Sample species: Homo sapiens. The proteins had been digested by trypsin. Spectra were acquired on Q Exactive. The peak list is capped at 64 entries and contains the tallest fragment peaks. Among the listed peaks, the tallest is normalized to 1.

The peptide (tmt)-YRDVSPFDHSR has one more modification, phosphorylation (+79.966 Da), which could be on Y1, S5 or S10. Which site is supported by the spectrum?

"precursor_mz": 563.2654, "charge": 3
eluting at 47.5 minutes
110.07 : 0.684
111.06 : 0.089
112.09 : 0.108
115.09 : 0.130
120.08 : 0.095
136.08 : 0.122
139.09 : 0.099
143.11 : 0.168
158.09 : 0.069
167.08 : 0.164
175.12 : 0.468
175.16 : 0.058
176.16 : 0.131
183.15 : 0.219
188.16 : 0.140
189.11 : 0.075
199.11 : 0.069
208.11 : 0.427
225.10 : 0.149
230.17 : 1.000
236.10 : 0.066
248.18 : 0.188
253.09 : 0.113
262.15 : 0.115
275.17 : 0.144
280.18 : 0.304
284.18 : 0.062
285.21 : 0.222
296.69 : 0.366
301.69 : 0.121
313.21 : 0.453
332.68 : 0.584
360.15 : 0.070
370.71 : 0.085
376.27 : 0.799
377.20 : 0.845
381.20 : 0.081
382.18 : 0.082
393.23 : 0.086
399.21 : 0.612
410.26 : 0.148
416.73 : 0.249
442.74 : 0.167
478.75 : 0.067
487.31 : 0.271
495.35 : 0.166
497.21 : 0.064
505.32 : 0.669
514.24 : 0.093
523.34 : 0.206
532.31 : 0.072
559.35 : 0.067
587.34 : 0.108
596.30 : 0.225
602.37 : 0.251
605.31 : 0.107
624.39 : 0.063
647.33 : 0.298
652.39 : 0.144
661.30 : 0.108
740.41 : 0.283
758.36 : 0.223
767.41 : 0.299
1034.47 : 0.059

What is seen for b2^2 at 275.17, b3^2 at 332.68 and b1 at 393.23 fits S5 and does not fit Y1. The assignment to S5 agrees with y2 at 262.15, y3 at 399.21 and y6 at 758.36, while the assignment to S10 does not. The modification sits at S5, so the peptide is (tmt)-YRDVS(ph)PFDHSR.

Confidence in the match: 99%
Labelled peaks: [(175.12, "y1"), (262.15, "y2"), (399.21, "y3"), (514.24, "y4"), (661.30, "y5"), (758.36, "y6"), (393.23, "b1"), (275.17, "b2^2"), (332.68, "b3^2"), (158.09, "y1-17"), (381.20, "y3-18"), (382.18, "y3-17"), (497.21, "y4-17"), (532.31, "b2-17"), (647.33, "b3-17"), (416.73, "b5-98^2"), (596.30, "b8-98^2"), (360.15, "internal PFD"), (110.07, "imm. H"), (112.09, "imm. R-17"), (120.08, "imm. F"), (136.08, "imm. Y"), (230.17, "intact tag")]